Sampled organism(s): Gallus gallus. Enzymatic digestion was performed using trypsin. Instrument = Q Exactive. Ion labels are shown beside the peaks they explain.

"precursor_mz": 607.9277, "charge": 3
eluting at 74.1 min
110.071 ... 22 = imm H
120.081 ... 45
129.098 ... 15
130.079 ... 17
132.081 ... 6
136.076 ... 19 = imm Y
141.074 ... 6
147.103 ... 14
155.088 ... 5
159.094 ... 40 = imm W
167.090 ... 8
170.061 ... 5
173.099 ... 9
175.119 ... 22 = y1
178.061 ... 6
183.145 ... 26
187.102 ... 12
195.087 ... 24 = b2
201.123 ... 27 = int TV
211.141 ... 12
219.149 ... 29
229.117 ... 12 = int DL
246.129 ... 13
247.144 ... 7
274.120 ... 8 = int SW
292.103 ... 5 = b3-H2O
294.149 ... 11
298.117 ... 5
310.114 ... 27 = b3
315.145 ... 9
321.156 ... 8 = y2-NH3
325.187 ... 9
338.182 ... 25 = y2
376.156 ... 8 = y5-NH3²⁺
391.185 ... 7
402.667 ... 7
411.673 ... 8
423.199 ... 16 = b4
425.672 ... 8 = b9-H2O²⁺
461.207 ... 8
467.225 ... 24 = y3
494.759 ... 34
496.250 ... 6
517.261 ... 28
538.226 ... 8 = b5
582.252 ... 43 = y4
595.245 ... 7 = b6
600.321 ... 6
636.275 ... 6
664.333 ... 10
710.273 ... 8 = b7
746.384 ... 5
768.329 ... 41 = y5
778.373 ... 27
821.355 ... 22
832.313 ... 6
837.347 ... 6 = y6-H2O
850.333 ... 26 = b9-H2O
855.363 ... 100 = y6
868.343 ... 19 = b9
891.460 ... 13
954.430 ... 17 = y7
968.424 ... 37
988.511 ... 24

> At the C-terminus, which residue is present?
Residue: arginine (R).

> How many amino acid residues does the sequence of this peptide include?
The peptide is 16 residues long.

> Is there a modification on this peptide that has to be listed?
Yes, the peptide bears deamidation on N5.

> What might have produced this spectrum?
GHDLN[+0.9840]GDGTVSWDEYR - 99%

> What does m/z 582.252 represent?
At m/z 582.252: y4, corresponding to the last 4 residues (DEYR), charge 1+.

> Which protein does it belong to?
Reticulocalbin-3 (LOC107050717, A0A8V0XAM1), residues 160 to 175.

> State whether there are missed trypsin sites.
No.

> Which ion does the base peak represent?
For m/z 855.363, the assignment is y6: the last 6 residues (SWDEYR), charge 1+.